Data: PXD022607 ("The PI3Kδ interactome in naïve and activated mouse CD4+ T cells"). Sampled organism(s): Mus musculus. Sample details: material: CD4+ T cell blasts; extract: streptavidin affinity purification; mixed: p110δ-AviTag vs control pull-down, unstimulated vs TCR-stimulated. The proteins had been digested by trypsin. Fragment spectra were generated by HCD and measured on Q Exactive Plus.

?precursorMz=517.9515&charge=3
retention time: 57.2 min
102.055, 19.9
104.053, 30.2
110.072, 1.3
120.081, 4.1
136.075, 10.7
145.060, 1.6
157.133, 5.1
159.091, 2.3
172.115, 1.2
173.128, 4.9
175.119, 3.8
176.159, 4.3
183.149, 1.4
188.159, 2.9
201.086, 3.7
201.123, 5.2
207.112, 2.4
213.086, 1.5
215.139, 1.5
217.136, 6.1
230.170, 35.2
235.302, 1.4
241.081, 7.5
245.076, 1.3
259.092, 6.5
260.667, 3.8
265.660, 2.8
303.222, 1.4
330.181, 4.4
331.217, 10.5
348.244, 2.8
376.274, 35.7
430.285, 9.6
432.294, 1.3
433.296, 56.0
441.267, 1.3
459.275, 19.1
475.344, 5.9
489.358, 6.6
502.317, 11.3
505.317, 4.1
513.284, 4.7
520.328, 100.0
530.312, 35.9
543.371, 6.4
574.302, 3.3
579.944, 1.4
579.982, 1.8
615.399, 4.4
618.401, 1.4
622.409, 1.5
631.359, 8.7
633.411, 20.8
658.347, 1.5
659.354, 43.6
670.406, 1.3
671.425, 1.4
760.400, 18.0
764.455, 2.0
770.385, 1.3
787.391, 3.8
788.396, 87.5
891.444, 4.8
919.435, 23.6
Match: (tmt)-TQAEEMLSGK(tmt) - almost certain, 99%
Modified residues: a TMT 6/10/11-plex tag on the N-terminus and a TMT 6/10/11-plex tag on K10; Precursor error: -3.4 ppm; Matched intensity: 84%; Bonds covered: 9 of 9; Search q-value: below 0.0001
Ions assigned:
102.055, 19.9 = immonium E
104.053, 30.2 = immonium M
110.072, 1.3 = ?
120.081, 4.1 = ?
136.075, 10.7 = ?
145.060, 1.6 = int. SG
157.133, 5.1 = ?
159.091, 2.3 = ?
172.115, 1.2 = ?
173.128, 4.9 = int. LS-CO
175.119, 3.8 = ?
176.159, 4.3 = ?
183.149, 1.4 = ?
188.159, 2.9 = ?
201.086, 3.7 = int. AE
201.123, 5.2 = int. LS
207.112, 2.4 = ?
213.086, 1.5 = ?
215.139, 1.5 = ?
217.136, 6.1 = ?
230.170, 35.2 = whole tag
235.302, 1.4 = ?
241.081, 7.5 = int. EE-H2O
245.076, 1.3 = ?
259.092, 6.5 = int. EE
260.667, 3.8 = y_3 2+
265.660, 2.8 = ?
303.222, 1.4 = a_1
330.181, 4.4 = ?
331.217, 10.5 = b_1
348.244, 2.8 = ?
376.274, 35.7 = y_1
430.285, 9.6 = ?
432.294, 1.3 = ?
433.296, 56.0 = y_2
441.267, 1.3 = b_2-H2O
459.275, 19.1 = b_2
475.344, 5.9 = ?
489.358, 6.6 = ?
502.317, 11.3 = a_3
505.317, 4.1 = ?
513.284, 4.7 = b_3-NH3
520.328, 100.0 = y_3
530.312, 35.9 = b_3
543.371, 6.4 = ?
574.302, 3.3 = ?
579.944, 1.4 = ?
579.982, 1.8 = ?
615.399, 4.4 = y_4-H2O
618.401, 1.4 = ?
622.409, 1.5 = ?
631.359, 8.7 = a_4
633.411, 20.8 = y_4
658.347, 1.5 = ?
659.354, 43.6 = b_4
670.406, 1.3 = ?
671.425, 1.4 = ?
760.400, 18.0 = a_5
764.455, 2.0 = y_5
770.385, 1.3 = b_5-H2O
787.391, 3.8 = ?
788.396, 87.5 = b_5
891.444, 4.8 = a_6
919.435, 23.6 = b_6